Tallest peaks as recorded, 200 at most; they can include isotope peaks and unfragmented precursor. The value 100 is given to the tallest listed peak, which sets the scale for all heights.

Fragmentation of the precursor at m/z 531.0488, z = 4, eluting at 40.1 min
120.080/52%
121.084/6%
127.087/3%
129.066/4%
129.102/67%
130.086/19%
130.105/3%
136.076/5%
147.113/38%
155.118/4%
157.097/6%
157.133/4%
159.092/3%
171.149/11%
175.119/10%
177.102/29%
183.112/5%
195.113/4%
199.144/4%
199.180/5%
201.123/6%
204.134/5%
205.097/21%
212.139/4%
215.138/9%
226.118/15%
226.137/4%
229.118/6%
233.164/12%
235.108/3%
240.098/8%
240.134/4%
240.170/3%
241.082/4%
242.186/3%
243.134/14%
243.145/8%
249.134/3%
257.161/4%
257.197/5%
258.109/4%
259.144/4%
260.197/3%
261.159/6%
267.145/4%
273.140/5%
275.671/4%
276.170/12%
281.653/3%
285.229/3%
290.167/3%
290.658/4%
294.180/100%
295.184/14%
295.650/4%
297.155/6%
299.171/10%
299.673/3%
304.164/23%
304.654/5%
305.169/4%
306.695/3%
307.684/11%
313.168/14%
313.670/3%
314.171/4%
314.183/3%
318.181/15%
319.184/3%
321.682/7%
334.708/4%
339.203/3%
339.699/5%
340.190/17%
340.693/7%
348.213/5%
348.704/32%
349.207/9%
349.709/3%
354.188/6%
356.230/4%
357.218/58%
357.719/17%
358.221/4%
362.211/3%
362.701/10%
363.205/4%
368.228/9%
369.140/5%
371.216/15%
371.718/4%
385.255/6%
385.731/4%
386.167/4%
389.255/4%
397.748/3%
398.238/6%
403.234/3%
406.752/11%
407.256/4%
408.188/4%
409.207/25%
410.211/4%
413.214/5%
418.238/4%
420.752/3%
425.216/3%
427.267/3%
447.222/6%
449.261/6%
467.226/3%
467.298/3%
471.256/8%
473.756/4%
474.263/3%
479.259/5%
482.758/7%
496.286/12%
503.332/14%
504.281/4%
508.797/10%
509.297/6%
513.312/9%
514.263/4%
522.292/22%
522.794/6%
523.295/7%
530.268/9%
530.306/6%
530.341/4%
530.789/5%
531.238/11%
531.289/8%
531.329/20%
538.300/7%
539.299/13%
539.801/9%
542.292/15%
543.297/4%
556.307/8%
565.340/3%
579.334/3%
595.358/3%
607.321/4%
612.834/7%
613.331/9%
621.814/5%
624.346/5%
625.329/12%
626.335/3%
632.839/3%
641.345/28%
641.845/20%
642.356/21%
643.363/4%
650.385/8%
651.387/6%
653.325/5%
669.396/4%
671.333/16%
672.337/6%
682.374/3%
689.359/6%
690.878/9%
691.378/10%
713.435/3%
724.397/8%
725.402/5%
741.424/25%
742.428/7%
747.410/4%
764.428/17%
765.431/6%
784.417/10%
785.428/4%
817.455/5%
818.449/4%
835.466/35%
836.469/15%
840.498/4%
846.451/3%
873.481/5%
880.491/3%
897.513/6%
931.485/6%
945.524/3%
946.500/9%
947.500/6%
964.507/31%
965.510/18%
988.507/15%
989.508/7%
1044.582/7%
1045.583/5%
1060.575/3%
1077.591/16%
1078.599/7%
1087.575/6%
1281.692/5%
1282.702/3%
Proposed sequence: KKQQEVVGFLEANKIDFK [very strong, 99%]
Elemental formula: C97H157N25O28; Calculated mass: 2120.1630 Da; Intensity explained: 62%; Protein match: SH3 domain-binding glutamic acid-rich protein (SH3BGR, P55822); Neutral mass: 2120.166 Da
Fragment assignments: {"120.080": "imm. F", "121.084": "imm. F isotope", "129.102": "b2++", "130.086": "y1-NH3+", "147.113": "y1+", "157.097": "internal-VG", "171.149": "internal-VV-CO", "177.102": "internal-GF-CO", "199.144": "internal-VV", "201.123": "internal-EV-CO", "205.097": "internal-GF", "215.138": "internal-LE-CO", "229.118": "internal-EV", "233.164": "internal-FL-CO", "240.098": "internal-QE-H2O", "240.170": "b2-NH3+", "242.186": "internal-KI", "243.134": "internal-LE", "243.145": "internal-NK", "257.161": "b4++", "257.197": "b2+", "258.109": "internal-QE", "261.159": "internal-FL", "276.170": "y2-H2O+", "294.180": "y2+", "295.184": "y2+ isotope", "304.164": "internal-VGF", "305.169": "internal-VGF isotope", "313.168": "b5-NH3++", "313.670": "b5-NH3++ isotope", "314.171": "internal-LEA", "314.183": "internal-ANK", "318.181": "internal-GFL", "319.184": "internal-GFL isotope", "321.682": "b5++", "356.230": "internal-NKI", "362.211": "b6-H2O++", "362.701": "b6-NH3++", "363.205": "b6-NH3++ isotope", "368.228": "b3-NH3+", "371.216": "b6++", "371.718": "b6++ isotope", "385.255": "b3+", "386.167": "internal-QQE", "403.234": "internal-VVGF", "409.207": "y3+", "410.211": "y3+ isotope", "418.238": "y7++", "420.752": "b7++", "427.267": "internal-ANKI", "447.222": "internal-GFLE", "449.261": "b8++", "471.256": "internal-NKID", "473.756": "y8-H2O++", "482.758": "y8++", "496.286": "b4-NH3+", "504.281": "y4-H2O+", "513.312": "b4+", "514.263": "internal-KQQE", "522.292": "y4+", "523.295": "y4+ isotope", "539.299": "y9++", "539.801": "y9++ isotope", "579.334": "b10++", "612.834": "y10++", "613.331": "y10++ isotope", "624.346": "b5-H2O+", "625.329": "b5-NH3+", "626.335": "b5-NH3+ isotope", "641.345": "y11++", "641.845": "y11++ isotope", "650.385": "y5+", "651.387": "y5+ isotope", "690.878": "y12++", "691.378": "y12++ isotope", "724.397": "b6-NH3+", "725.402": "b6-NH3+ isotope", "741.424": "b6+", "742.428": "b6+ isotope", "764.428": "y6+", "765.431": "y6+ isotope", "817.455": "y7-H2O+", "835.466": "y7+", "836.469": "y7+ isotope", "840.498": "b7+", "880.491": "b8-NH3+", "897.513": "b8+", "946.500": "y8-H2O+", "947.500": "y8-H2O+ isotope", "964.507": "y8+", "965.510": "y8+ isotope", "1044.582": "b9+", "1045.583": "b9+ isotope", "1077.591": "y9+", "1078.599": "y9+ isotope", "1281.692": "y11+", "1282.702": "y11+ isotope"}

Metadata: The analysed material came from Homo sapiens. Experimental condition: clinical group: histologically normal; time: fetal; material: heart; extract: basic reversed-phase peptide fractionation; method: basic reversed-phase fractionation, LTQ Orbitrap Elite; fraction: 12. The digest was prepared with trypsin. Fragmentation method: HCD.